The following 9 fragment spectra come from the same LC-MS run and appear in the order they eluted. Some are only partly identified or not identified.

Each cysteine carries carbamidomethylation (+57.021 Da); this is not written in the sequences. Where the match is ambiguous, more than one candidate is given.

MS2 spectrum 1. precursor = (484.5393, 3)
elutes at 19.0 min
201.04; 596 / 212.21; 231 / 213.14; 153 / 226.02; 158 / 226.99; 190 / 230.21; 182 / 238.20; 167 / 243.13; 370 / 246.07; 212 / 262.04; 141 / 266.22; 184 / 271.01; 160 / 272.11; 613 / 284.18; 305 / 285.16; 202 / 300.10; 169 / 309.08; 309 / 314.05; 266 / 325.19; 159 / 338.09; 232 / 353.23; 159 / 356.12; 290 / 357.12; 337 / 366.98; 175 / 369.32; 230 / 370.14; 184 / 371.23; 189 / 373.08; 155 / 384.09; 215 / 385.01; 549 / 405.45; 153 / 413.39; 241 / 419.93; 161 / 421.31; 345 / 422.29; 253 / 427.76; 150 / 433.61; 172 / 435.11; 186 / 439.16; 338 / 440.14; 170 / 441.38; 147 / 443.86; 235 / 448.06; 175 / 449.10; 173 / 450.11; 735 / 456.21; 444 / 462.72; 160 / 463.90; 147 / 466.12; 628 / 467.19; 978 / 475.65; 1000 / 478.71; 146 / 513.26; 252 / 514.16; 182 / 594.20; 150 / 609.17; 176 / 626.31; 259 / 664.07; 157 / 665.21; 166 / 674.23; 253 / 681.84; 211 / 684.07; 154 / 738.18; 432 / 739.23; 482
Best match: AENM(+15.99)AM(+15.99)YSTHHK 90%
Modifications: oxidation on M4 and oxidation on M6
Bonds covered: 5 of 11
Species: Bacillus subtilis
Interpreted peaks: 466.12 [b8++]; 201.04 [b2]; 421.31 [y3]; 284.18 [y2]; 626.31 [y10++]; 609.17 [y5]; 478.71 [precursor-H2O+++]

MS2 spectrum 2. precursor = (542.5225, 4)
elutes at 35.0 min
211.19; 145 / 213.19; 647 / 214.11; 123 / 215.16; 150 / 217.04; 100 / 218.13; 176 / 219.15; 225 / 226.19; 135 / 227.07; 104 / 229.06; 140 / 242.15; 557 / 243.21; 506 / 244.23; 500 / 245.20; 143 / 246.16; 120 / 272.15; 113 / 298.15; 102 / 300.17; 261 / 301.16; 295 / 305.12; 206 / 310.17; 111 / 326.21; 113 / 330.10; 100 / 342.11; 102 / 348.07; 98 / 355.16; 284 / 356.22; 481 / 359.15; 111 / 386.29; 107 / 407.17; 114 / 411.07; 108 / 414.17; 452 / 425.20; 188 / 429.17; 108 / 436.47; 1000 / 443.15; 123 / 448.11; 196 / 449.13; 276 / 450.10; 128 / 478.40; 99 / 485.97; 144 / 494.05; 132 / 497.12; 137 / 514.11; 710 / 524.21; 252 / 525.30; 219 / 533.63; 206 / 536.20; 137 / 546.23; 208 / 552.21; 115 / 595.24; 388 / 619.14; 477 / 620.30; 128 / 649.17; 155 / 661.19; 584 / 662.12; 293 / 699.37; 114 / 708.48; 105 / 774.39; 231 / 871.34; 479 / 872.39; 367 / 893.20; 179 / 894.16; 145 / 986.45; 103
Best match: SGVDVIYHSAGATGTGVFTEAK 90%
Modifications: none
Bonds covered: 5 of 21
Species: Bacillus subtilis
Interpreted peaks: 436.47 [b8++]; 871.34 [b8]; 595.24 [y5]; 448.11 [y4]; 218.13 [y2]; 649.17 [y14++ or b14-H2O++]; 359.15 [b4]; 330.10 [y3-NH3]

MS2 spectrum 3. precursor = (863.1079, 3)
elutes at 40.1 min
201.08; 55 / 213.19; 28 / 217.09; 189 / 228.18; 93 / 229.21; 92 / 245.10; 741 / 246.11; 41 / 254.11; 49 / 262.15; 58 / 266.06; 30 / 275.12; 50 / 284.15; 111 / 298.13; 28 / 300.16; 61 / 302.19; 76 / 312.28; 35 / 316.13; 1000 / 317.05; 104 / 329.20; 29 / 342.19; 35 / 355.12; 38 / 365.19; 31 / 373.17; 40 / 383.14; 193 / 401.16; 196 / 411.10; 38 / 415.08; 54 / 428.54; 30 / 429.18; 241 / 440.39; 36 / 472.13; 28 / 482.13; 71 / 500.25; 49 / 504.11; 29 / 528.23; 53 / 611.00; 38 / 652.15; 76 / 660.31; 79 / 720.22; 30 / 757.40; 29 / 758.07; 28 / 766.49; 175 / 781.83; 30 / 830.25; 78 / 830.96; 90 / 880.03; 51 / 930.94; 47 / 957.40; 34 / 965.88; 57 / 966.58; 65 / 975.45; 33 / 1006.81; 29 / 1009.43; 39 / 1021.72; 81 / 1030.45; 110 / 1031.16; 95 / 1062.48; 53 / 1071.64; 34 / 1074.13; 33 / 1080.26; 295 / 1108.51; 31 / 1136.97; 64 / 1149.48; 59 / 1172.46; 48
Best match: DEAIVEATVKPVDASSLSDRIEDK 99%
Modifications: none
Bonds covered: 11 of 23
Species: Bacillus subtilis
Interpreted peaks: 316.13 [b3]; 245.10 [b2]; 1080.26 [y20++]; 429.18 [b4]; 401.16 [a4]; 217.09 [a2]; 766.49 [y14++]; 1030.45 [y19++]; 1021.72 [y19-H2O++]; 660.31 [y5]; 1149.48 [y10]; 262.15 [y2]; 1062.48 [y9]; 528.23 [b5]; 880.03 [y16++]; 500.25 [a5]; 373.17 [y3-H2O]; 975.45 [y8]; 298.13 [b3-H2O]

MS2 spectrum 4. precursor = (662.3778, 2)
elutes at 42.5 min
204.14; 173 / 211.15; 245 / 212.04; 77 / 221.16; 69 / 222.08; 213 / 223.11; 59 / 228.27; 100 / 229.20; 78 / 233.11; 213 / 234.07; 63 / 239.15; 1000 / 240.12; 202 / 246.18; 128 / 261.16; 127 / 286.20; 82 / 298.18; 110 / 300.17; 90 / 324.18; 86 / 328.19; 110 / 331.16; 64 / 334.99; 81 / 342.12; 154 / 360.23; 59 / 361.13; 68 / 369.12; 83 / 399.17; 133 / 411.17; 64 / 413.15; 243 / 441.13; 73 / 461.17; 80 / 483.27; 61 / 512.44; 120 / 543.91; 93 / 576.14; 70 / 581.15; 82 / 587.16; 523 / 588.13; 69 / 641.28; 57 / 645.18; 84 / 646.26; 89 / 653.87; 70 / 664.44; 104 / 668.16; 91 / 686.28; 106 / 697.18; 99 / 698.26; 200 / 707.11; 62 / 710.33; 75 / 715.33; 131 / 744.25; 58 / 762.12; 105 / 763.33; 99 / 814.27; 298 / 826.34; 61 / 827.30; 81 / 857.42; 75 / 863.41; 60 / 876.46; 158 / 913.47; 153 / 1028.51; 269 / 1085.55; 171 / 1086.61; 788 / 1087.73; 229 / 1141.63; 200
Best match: THPIISVMNALK 90%
Modifications: none
Bonds covered: 3 of 11
Species: Bacillus subtilis
Interpreted peaks: 239.15 [b2]; 211.15 [a2]; 1085.55 [y10]; 857.42 [y8-H2O]; 576.14 [y5]; 221.16 [b2-H2O]; 331.16 [y3]

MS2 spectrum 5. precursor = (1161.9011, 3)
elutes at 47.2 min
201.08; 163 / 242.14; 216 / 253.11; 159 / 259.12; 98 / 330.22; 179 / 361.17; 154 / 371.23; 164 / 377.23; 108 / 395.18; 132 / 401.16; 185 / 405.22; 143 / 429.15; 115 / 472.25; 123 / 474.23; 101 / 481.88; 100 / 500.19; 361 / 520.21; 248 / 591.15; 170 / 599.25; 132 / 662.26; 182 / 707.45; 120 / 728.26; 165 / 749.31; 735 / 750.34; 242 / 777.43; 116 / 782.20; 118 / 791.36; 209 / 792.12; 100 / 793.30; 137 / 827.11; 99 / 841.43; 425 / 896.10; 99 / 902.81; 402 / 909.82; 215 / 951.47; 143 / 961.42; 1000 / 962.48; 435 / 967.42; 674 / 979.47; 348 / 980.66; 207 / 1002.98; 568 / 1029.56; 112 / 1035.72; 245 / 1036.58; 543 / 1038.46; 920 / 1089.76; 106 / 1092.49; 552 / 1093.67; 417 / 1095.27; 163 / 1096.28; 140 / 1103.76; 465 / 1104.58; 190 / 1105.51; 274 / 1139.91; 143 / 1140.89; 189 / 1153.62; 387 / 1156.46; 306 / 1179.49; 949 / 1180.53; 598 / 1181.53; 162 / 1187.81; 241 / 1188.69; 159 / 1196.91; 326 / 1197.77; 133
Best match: VAAEEVENHLLAHPAVHDAAMVSMPDQFLGER 99%
Modifications: none
Bonds covered: 18 of 31
Species: Bacillus subtilis
Interpreted peaks: 961.42 [y8]; 1179.49 [y10]; 1038.46 [b20++ or y28+++]; 749.31 [y6]; 967.42 [b18++]; 1180.53 [y10 13C]; 1002.98 [b19++]; 1092.49 [y9 or b10]; 1103.76 [b21++]; 962.48 [y8 13C]; 841.43 [b16++]; 902.81 [y16++]; 500.19 [b5]; 979.47 [b9]; 1196.91 [y22++ or b23++]; 750.34 [y6 13C]; 242.14 [b3]; 791.36 [b15++]; 980.66 [b9 13C]; 728.26 [b7]; 371.23 [b4]; 361.17 [y3]; 1139.91 [y21++]; 599.25 [b6]; 707.45 [b13++]; 474.23 [y4]

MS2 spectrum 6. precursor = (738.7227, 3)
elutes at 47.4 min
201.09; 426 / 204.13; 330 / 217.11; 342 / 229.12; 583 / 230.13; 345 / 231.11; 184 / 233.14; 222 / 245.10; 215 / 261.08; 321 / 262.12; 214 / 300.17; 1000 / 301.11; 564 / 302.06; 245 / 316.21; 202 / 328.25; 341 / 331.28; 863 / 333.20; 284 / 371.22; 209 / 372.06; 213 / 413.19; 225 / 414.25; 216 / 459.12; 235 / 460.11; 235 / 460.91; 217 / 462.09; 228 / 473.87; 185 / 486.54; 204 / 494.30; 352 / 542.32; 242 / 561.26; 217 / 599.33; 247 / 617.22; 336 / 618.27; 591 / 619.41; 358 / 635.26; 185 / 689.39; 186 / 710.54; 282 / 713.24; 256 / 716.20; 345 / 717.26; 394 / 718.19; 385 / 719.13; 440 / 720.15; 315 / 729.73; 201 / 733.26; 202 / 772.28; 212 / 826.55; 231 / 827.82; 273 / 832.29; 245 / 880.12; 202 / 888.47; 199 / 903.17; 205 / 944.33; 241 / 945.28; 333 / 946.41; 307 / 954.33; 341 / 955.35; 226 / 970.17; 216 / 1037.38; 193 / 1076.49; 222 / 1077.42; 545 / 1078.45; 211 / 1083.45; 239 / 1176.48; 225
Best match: FKGNIELDTLEGALNHSISR 99%
Modifications: none
Bonds covered: 10 of 19
Species: Bacillus subtilis
Interpreted peaks: 300.17 [y5++]; 954.33 [y9]; 333.20 [b3]; 827.82 [y15++]; 713.24 [y6]; 599.33 [y5]; 542.32 [y10++ or b5-H2O]; 1083.45 [y10]; 826.55 [y7]; 462.09 [y4]; 955.35 [y9 13C]; 970.17 [y18++]; 245.10 [y2-NH3]; 316.21 [b3-NH3]; 689.39 [b6]

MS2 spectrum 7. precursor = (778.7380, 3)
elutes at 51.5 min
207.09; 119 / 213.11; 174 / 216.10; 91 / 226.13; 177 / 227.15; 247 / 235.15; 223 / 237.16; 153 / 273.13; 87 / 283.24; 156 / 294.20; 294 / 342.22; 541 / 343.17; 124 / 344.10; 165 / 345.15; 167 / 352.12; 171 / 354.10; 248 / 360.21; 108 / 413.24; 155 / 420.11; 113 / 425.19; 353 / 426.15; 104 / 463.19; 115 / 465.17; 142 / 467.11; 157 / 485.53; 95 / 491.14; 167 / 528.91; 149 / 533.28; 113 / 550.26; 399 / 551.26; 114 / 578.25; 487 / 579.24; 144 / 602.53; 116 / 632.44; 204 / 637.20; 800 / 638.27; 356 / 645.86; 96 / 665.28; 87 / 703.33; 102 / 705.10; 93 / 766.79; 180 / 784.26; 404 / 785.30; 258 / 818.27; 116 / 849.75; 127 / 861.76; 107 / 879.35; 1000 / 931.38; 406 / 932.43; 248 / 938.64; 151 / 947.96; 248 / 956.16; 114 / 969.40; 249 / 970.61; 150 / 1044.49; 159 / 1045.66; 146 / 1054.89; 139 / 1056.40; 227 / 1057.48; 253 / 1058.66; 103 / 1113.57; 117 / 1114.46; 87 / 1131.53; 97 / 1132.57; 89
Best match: LLDVHPQGAISFSGKFPDMFK 99%
Modifications: none
Bonds covered: 12 of 20
Species: Bacillus subtilis
Interpreted peaks: 879.35 [y16++]; 637.20 [y5]; 342.22 [b3]; 578.25 [b5]; 931.38 [b9]; 784.26 [y6]; 550.26 [a5]; 638.27 [y5 13C]; 425.19 [y3]; 294.20 [y2]; 785.30 [y6 13C]; 969.40 [y8]; 932.43 [b9 13C]; 227.15 [b2]; 1056.40 [y9]; 766.79 [y14++ or b15-H2O++]; 213.11 [y3++]; 1044.49 [b10]; 413.24 [a4]; 528.91 [y9++]; 579.24 [b5 13C]; 1113.57 [b11-H2O]; 602.53 [y10++]; 426.15 [y3 13C]; 1131.53 [b11]; 645.86 [y11++]; 1114.46 [b11-H2O 13C]

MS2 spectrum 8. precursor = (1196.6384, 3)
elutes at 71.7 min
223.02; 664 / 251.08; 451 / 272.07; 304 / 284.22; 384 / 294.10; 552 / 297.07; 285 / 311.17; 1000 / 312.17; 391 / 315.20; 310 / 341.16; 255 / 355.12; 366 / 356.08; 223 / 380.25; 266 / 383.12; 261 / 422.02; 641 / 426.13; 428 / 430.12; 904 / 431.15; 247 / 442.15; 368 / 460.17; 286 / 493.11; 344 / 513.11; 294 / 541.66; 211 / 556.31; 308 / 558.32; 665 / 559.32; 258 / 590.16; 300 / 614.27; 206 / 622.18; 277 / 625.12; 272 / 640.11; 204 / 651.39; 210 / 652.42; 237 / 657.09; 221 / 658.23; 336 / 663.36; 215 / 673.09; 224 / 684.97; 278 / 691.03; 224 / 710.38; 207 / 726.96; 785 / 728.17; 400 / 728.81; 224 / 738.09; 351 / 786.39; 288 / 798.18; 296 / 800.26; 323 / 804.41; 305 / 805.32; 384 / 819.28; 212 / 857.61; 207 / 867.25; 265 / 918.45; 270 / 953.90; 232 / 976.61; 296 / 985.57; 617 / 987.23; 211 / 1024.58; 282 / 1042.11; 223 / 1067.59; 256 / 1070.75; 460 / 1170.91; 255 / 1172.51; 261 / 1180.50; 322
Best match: SYEPLTLMISNGM(+15.99)QTLGVALPWAIGASLVKPGEK 75%; alternatively SYEPLTLM(+15.99)ISNGMQTLGVALPWAIGASLVKPGEK 15%
The site of the modification is ambiguous.
Species: Bacillus subtilis
Interpreted peaks, taking the likeliest candidate: 430.12 [y4]; 726.96 [y14++]; 558.32 [y5]; 223.02 [a2]; 985.57 [y10]; 251.08 [b2]; 804.41 [b7]; 590.16 [b5]; 976.61 [b18++]; 786.39 [b7-H2O]; 380.25 [b3]; 559.32 [y5 13C]; 431.15 [y4 13C]; 953.90 [y19++]; 663.36 [a6]; 857.61 [y8]

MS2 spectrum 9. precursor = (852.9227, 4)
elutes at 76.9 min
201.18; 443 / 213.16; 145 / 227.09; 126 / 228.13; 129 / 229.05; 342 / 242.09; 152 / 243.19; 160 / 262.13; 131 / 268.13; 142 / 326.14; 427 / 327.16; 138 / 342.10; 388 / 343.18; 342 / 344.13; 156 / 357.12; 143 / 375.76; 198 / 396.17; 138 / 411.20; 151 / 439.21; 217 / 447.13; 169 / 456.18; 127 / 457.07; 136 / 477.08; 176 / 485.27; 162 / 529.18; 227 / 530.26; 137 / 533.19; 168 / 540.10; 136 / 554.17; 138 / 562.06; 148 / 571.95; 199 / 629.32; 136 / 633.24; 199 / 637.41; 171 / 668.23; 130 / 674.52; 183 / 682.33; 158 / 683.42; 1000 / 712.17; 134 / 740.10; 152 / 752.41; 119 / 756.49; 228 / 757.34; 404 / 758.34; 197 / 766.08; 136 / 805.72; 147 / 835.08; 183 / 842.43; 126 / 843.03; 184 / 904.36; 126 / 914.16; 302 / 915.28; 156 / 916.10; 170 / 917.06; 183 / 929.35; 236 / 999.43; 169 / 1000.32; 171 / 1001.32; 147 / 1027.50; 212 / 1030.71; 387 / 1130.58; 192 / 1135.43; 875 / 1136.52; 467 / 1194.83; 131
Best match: DILNDIDDILPLDLFSTETFKDELADANDK 99%
Modifications: none
Bonds covered: 11 of 29
Species: Bacillus subtilis
Interpreted peaks: 1135.43 [y20++]; 201.18 [a2]; 757.34 [y20+++]; 342.10 [b3]; 229.05 [b2]; 914.16 [b8]; 439.21 [b4-NH3]; 1027.50 [b9]; 633.24 [y6]; 916.10 [y16++]; 447.13 [y4]; 915.28 [b8 13C]; 562.06 [y5 or y15+++]; 554.17 [b5-NH3]; 262.13 [y2]; 456.18 [b4]; 842.43 [y15++]

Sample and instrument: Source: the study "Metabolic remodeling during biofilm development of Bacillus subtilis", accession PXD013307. The specimen is from Bacillus subtilis subsp. subtilis NCIB 3610 = ATCC 6051 = DSM 10. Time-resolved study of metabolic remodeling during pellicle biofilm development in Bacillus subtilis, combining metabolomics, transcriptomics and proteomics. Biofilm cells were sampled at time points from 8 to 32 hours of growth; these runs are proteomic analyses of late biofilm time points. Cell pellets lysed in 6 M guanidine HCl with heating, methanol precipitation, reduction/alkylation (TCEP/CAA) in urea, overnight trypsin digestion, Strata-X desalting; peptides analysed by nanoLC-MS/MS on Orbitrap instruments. Recorded for this sample: strain: NCIB 3610; material: pellicle biofilm cells; time: 28 h. Cleaved with trypsin. Fragmentation used: HCD. Fragments were measured at unit resolution, so match them within 0.5 m/z.